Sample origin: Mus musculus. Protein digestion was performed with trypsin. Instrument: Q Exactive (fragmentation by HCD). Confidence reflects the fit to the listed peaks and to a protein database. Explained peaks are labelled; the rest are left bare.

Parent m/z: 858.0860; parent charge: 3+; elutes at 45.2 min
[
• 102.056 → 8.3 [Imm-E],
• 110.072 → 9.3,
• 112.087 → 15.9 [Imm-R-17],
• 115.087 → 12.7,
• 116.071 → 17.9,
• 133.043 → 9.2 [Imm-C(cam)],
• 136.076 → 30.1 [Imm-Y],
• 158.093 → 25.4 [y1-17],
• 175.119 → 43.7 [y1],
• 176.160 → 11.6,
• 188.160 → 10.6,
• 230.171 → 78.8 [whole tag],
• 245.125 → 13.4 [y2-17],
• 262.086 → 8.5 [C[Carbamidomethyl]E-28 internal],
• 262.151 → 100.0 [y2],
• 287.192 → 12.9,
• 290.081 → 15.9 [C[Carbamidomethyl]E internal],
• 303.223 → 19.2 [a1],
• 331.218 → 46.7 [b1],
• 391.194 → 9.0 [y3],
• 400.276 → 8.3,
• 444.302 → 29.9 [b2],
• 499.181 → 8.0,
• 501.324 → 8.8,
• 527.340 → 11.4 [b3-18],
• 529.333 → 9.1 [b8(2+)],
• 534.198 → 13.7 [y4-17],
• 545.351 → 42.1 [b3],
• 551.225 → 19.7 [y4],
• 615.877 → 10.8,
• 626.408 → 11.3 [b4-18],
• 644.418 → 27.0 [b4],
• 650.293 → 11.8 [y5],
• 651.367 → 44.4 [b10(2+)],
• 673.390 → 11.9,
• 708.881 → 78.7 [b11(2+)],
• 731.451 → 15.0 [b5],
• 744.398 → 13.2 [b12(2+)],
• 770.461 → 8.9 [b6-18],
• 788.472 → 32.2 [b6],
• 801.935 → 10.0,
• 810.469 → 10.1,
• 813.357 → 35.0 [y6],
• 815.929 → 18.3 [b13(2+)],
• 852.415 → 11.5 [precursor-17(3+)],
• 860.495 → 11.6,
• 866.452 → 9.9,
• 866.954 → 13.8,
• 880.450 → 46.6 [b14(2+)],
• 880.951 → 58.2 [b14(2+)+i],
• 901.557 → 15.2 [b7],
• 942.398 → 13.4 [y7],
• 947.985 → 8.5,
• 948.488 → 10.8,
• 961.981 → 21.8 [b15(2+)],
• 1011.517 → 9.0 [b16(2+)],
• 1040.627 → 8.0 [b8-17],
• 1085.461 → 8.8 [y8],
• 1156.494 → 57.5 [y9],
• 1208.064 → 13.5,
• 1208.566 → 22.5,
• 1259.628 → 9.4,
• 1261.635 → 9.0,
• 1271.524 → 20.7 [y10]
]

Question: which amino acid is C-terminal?
Arginine, R.

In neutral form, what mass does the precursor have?
It comes to 2571.236 Da, via (m/z − 1.00728) × 3.

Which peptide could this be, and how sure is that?
* [TMT6plex]-TLTVSGLREDDAE[Methyl]EYVC[Carbamidomethyl]ESR (90%)